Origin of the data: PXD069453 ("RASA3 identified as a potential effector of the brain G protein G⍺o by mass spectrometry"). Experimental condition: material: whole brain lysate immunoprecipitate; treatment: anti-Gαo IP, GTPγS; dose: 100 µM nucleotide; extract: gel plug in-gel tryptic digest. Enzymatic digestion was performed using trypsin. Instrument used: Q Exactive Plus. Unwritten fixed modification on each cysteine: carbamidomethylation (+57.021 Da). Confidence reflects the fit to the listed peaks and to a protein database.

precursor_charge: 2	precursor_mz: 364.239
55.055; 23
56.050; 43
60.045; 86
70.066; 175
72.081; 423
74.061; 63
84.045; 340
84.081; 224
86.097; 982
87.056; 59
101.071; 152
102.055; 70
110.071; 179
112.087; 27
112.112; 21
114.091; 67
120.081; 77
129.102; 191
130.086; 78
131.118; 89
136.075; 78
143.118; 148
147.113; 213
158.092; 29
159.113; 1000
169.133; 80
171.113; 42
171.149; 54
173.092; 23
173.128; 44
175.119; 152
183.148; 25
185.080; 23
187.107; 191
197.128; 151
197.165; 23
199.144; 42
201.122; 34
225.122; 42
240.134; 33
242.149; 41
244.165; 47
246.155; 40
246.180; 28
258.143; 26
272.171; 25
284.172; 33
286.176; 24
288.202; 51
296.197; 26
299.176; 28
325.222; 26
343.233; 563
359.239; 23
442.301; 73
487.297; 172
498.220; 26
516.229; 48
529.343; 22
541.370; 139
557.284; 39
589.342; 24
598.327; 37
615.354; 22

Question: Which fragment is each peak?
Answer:
  60.045 a1
  70.066 immonium P
  72.081 immonium V
  84.081 immonium K-NH3
  129.102 y1-H2O
  130.086 y1-NH3
  147.113 y1
  159.113 a2
  169.133 internal VP-CO
  171.149 internal VV-CO
  187.107 b2
  197.128 internal VP
  199.144 internal VV
  246.180 y2
  286.176 b3
  296.197 internal VVP
  325.222 y3-H2O
  343.233 y3
  442.301 y4
  541.370 y5

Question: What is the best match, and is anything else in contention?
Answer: SVVVPVK (98%)

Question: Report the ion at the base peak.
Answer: The ion at m/z 159.113 is a2, corresponding to the first 2 residues (SV), charge 1+, minus CO.

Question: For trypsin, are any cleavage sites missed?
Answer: No, none.

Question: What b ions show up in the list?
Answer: b2 and b3.

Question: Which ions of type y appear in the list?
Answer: y1, y2, y3, y4 and y5.